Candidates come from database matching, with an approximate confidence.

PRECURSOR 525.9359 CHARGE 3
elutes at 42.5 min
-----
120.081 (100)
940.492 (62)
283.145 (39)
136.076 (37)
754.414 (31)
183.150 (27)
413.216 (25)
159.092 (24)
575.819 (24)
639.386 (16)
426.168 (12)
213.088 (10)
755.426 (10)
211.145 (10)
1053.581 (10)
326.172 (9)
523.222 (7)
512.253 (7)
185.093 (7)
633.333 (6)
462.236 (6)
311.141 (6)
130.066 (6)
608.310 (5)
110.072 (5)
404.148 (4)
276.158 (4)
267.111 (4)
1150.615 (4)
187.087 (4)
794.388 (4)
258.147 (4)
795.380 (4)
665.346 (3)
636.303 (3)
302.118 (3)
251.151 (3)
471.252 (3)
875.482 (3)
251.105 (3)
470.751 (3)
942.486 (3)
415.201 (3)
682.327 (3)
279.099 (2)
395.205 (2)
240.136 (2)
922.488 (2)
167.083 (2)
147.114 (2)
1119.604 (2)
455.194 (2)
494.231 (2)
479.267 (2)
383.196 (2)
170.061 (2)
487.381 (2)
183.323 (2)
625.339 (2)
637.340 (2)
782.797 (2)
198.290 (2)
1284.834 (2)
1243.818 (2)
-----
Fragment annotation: 110.07 [imm(H)] | 120.08 [imm(F)] | 136.08 [imm(Y)] | 147.11 [y1] | 159.09 [imm(W)] | 183.15 [internal PI-CO] | 185.09 [internal DP-CO] | 211.15 [internal PI] | 213.09 [internal DP] | 251.11 [internal YD-CO] | 251.15 [internal IH] | 258.15 [y2-H2O] | 267.11 [internal HE] | 276.16 [y2] | 279.10 [internal YD] | 283.15 [a2] | 302.12 [internal WD] | 311.14 [b2] | 326.17 [internal DPI] | 395.21 [y3-H2O] | 413.22 [y3] | 415.20 [internal IWD] | 426.17 [b3] | 462.24 [y7-NH3 2+] | 470.75 [y7 2+] | 471.25 [y7 2+ isotope] | 479.27 [internal DLIH] | 512.25 [internal DPIW] | 523.22 [b4] | 575.82 [y9 2+] | 608.31 [a5] | 625.34 [internal PIWDL] | 633.33 [y10 2+] | 636.30 [b5] | 639.39 [y5] | 754.41 [y6] | 922.49 [y7-H2O] | 940.49 [y7] | 1053.58 [y8]
Best candidate: FYDPIWDLIHEK
Conf.: firm
Elemental formula: C77H106N16O20 | Theoretical neutral mass: 1574.7769 Da | Precursor error: +5.7 ppm | Share of listed intensity explained: 88% | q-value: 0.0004 | Source protein: 4Fe-4S dicluster domain-containing protein (SAMN02745219_00970, A0A1M6DMA9) | Observed mass: 1574.786 Da | Residues the ladder does not order: F1-Y2

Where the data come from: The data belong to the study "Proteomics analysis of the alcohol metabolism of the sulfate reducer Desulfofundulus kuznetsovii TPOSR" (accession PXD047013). Taxon: Desulfofundulus sp. TPOSR. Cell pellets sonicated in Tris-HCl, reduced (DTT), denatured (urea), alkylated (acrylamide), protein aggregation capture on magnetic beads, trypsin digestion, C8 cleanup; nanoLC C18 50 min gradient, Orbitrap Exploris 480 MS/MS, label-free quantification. Conditions of this sample: strain: TPOSR (DSM 110707); genome: GCF_011393055.1; material: cells; treatment: methanol (20 mM) as electron donor; time: mid-exponential phase. The protein sample was treated with trypsin for digestion. Spectra were acquired by HCD fragmentation; the instrument was Orbitrap Exploris 480.